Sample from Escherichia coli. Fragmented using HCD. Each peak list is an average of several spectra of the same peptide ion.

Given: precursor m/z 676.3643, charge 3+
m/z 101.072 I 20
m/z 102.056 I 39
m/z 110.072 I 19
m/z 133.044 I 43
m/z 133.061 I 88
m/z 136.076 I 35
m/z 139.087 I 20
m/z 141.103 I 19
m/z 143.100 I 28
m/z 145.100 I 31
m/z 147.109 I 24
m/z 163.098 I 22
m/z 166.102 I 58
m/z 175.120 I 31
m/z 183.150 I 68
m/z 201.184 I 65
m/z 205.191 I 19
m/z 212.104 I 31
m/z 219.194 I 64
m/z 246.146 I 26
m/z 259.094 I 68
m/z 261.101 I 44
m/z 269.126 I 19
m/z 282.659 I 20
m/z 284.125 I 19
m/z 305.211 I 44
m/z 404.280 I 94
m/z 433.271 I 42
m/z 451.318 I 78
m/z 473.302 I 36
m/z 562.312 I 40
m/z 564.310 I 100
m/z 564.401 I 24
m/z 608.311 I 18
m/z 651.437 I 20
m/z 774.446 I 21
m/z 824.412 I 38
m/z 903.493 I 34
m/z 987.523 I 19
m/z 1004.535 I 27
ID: [iTRAQ8plex]-VC[Carbamidomethyl]PIETPEGPNIGLIN
Match probability: 0.90
Mods: an iTRAQ 8-plex tag on the N-terminus and carbamidomethylation on C2
Matched intensity: 37%
Backbone bonds with an ion: 7 of 15
Residues whose order the peaks leave open: P3-I4, P7-L14
Marked peaks: 133.06 is y1, 246.15 is y2, 404.28 is b1, 564.31 is b2, 774.45 is b4, 903.49 is b5, 1004.54 is b6, 269.13 is int. GPN, 284.13 is int. PEG, 608.31 is int. PEGPNI, 102.06 is imm. E, 133.04 is imm. C(cam), 305.21 is cleaved tag